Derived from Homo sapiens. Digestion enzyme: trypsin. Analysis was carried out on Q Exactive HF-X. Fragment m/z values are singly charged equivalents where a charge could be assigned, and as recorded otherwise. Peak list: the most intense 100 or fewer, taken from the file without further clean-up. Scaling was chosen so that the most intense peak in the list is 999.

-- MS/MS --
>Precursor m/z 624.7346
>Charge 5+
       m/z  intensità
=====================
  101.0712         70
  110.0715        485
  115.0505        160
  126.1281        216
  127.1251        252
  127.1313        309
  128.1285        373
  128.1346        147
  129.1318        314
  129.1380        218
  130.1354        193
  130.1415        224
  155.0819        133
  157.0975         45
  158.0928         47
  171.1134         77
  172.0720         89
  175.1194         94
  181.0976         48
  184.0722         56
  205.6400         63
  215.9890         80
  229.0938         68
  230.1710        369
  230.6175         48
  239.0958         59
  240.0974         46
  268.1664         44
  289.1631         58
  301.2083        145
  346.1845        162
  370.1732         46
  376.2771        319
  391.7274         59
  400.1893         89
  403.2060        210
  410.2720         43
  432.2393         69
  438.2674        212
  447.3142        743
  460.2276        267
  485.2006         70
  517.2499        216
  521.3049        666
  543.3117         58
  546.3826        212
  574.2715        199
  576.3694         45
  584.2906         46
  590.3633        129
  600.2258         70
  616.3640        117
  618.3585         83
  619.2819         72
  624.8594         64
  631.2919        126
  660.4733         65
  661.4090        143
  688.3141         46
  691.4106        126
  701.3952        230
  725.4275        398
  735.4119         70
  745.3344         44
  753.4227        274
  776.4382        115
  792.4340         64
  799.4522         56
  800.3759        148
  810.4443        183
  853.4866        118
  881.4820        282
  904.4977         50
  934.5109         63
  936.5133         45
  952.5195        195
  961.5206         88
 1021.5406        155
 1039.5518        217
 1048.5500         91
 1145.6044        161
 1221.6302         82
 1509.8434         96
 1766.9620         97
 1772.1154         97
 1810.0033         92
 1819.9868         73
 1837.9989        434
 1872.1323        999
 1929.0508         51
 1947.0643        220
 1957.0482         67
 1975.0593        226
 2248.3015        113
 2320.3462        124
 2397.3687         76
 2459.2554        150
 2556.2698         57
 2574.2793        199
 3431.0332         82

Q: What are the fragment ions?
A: [(376.2771, "y1"), (447.3142, "y2"), (546.3826, "y3"), (661.4090, "y4"), (776.4382, "y5"), (904.4977, "y7"), (961.5206, "y8"), (1048.5500, "y9"), (1145.6044, "y10"), (1021.5406, "y26+++"), (616.3640, "b5"), (753.4227, "b6"), (810.4443, "b7"), (881.4820, "b8"), (952.5195, "b9"), (1039.5518, "b10"), (1766.9620, "b15"), (1837.9989, "b16"), (1975.0593, "b17"), (2459.2554, "b23"), (2574.2793, "b24"), (735.4119, "b6-H2O"), (792.4340, "b7-H2O"), (432.2393, "b8-H2O++"), (934.5109, "b9-H2O"), (1819.9868, "b16-H2O"), (1957.0482, "b17-H2O"), (2556.2698, "b24-H2O"), (725.4275, "a6"), (853.4866, "a8"), (1810.0033, "a16"), (1947.0643, "a17"), (115.0505, "GG internal"), (171.1134, "VA internal"), (370.1732, "PSGGA internal"), (485.2006, "PSGGAD internal"), (799.4522, "PSEK[TMT6plex]GA internal"), (110.0715, "immonium H"), (230.1710, "tag ion"), (126.1281, "tag reporter"), (127.1251, "tag reporter"), (127.1313, "tag reporter"), (128.1285, "tag reporter"), (128.1346, "tag reporter"), (129.1318, "tag reporter"), (129.1380, "tag reporter"), (130.1354, "tag reporter"), (130.1415, "tag reporter")]

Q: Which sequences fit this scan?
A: GSK[TMT6plex]GGHGAASPSEK[TMT6plex]GAHPSGGADDVAK[TMT6plex], 99%